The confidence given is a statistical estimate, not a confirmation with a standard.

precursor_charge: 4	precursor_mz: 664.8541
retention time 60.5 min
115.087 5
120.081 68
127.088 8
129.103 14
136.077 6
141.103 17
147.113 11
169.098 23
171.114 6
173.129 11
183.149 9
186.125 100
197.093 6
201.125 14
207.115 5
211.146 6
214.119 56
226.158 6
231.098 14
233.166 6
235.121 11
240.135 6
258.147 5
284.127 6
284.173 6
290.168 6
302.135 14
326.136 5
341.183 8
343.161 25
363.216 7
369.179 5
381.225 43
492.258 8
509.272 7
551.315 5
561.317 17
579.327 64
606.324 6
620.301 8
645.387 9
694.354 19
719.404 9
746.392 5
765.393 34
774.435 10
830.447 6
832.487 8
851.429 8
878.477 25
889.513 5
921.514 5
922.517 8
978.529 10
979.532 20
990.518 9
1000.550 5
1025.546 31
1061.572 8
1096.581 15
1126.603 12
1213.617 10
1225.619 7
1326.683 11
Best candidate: NVEPAPKDPILGVTEAFLADPTPHK
Match confidence: 99%
Mods: none | Monoisotopic mass: 2655.3908 Da | Bonds covered: 15 of 24 | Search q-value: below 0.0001 | Measured neutral mass: 2655.387 Da | Order not shown by the fragments: N1-V2, P4-D8, P9-I10, L11-V13, P21-T22
Peak identities:
186.125	a2
120.081	immonium F
579.327	y5
214.119	b2
381.225	y3
765.393	y7
1025.546	y9
343.161	b3
878.477	y8
169.098	internal-PA
694.354	y6
561.317	y5-H2O
141.103	internal-PA-CO
1096.581	y10
129.103	y1-H2O
231.098	internal-TE
302.135	internal-TEA
201.125	internal-VT
1326.683	y12
235.121	internal-PH
147.113	y1
173.129	internal-VT-CO
183.149	internal-PI-CO
1061.572	b10
341.183	internal-PKD
851.429	b8
1225.619	y11
509.272	internal-PAPKD
363.216	y3-H2O
171.114	internal-LG
284.127	internal-ADP
284.173	y2
211.146	internal-PI
197.093	b2-NH3
606.324	internal-PAPKDP
226.158	internal-PK
240.135	internal-GVT-H2O
290.168	y5 2+
258.147	internal-GVT
326.136	b3-NH3

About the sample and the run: Proteins were proteolysed with trypsin. Fragmentation: HCD.